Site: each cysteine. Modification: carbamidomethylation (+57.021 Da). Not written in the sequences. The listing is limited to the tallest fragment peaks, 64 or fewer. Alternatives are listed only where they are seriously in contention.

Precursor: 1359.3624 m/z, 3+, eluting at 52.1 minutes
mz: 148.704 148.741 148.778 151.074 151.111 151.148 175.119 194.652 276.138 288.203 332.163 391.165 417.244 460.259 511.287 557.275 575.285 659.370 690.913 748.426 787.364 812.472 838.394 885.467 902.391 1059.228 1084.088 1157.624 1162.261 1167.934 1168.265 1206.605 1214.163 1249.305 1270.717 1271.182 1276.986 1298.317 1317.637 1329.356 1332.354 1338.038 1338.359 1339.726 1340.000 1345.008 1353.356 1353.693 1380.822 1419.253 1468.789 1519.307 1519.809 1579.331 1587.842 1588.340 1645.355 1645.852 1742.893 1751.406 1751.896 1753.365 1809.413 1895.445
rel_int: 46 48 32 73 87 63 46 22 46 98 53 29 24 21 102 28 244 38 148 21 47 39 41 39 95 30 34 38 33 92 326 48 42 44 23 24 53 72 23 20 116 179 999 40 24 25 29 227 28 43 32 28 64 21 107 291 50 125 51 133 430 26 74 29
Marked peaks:
175.119 → y(1) +R
288.203 → y(2) +L
417.244 → y(3) +E
659.370 → y(5) +LE
885.467 → y(7) +PE
1380.822 → y(11)
690.913 → y(11)^2+
748.426 → y(12)^2+ +D
812.472 → y(13)^2+ +K
1084.088 → y(18)^2+
1157.624 → y(19)^2+ +F
1214.163 → y(20)^2+ +L
1270.717 → y(21)^2+ +L
1419.253 → y(23)^2+ +CH
1468.789 → y(24)^2+ +V
1519.307 → y(25)^2+ +T
1587.842 → y(26)^2+ +H
1645.355 → y(27)^2+ +D
1751.406 → y(29)^2+ +PD
332.163 → b(3) +AIM(ox)
460.259 → b(4) +K
575.285 → b(5) +D
787.364 → b(7) +PD
902.391 → b(8) +D
1579.331 → y(26)-NH3^2+
1742.893 → y(29)-NH3^2+
511.287 → b(5)-CH4SO
557.275 → b(5)-H2O
838.394 → b(8)-CH4SO
1353.356 → prec-H2O^3+
1353.693 → prec-NH3^3+
391.165 → internal M(ox)KD
1519.809 → y(25)^2+ 13C
1588.340 → y(26)^2+ 13C
1645.852 → y(27)^2+ 13C
1751.896 → y(29)^2+ 13C
Assignment: AIM(ox)KDPDDHTVCHLLFANQTEKDILLRPELEELR
Match confidence: 99%
PTMs: oxidation on M3 | Chemical formula: C177H287N49O57S2 | Error: +3.6 ppm | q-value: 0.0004 | From protein: NADH-cytochrome b5 reductase 3 (CYB5R3, P00387) | Residues: 193-226

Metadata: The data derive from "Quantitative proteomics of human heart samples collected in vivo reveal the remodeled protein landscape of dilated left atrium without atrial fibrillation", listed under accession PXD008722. Origin (species): Homo sapiens. Conditions of this sample: material: right atrium biopsy; clinical group: mitral valve regurgitation; fraction: 8. Enzyme: trypsin. Precursors were fragmented using HCD; instrument: Q Exactive.